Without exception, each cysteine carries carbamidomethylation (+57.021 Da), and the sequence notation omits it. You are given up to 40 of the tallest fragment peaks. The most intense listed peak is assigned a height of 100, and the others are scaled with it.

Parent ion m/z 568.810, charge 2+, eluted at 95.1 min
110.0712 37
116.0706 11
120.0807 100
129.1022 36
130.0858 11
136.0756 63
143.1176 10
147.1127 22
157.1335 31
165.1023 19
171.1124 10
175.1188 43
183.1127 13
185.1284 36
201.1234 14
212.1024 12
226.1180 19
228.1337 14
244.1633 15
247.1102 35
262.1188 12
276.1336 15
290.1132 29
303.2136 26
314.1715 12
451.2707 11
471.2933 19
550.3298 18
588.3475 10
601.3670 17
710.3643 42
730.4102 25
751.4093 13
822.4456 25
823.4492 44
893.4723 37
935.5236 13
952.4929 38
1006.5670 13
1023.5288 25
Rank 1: LAELCVLYR
Estimated confidence: high
Other candidates: n/a
Chemical formula: C51H85N13O14S; Matched intensity: 36%; Backbone bonds with an ion: 7 of 8; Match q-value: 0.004; Precursor neutral mass: 1135.605 Da; Order not shown by the fragments: L7-Y8
Fragment matches: imm. Y (136.0756) | y6 (823.4492) | y1 (175.1188) | y5 (710.3643) | y7 (952.4929) | b2 (185.1284) | a2 (157.1335) | y8 (1023.5288) | y4 (550.3298) | b3 (314.1715) | y3 (451.2707)

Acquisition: Sample species: Mus musculus. Cleavage enzyme: trypsin. The spectra come from Orbitrap Exploris 480, and fragmentation was by HCD.